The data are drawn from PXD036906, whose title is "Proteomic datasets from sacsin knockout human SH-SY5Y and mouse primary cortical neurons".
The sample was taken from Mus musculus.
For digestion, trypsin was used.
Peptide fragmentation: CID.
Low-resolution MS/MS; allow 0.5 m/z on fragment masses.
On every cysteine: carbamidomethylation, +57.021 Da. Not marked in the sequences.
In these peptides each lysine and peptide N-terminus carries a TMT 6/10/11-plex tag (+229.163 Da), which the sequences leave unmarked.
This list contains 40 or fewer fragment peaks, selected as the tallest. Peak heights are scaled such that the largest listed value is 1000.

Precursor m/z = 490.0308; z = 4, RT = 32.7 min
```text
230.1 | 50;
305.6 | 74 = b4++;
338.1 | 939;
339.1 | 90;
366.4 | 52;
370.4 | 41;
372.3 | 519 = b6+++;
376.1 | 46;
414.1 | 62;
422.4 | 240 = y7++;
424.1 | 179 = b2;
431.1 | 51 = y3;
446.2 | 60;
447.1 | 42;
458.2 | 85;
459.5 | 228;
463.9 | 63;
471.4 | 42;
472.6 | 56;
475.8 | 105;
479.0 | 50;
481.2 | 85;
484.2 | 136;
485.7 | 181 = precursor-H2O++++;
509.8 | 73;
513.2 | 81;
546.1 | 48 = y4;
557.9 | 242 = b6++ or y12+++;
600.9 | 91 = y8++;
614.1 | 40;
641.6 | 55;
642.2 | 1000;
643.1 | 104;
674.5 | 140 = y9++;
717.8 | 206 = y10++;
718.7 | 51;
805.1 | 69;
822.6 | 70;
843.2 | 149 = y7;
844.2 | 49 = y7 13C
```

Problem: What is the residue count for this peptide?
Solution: It contains 13 residues.

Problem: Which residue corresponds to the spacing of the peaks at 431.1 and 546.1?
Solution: Here the gap is 115.0, a match for aspartate (D) with its residue mass of 115.0.

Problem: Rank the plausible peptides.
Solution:
1) GHVSFKPSLDQQR [high, 99%]

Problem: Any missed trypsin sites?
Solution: None.

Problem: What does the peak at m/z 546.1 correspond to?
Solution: m/z 546.1 is labelled y4, which refers to the last 4 residues (DQQR), charge 1+.

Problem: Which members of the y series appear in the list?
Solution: y3, y4, y7, y8, y9 and y10.

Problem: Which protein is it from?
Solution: Inter-alpha-trypsin inhibitor heavy chain H3 (Itih3, Q61704), residues 222 to 234.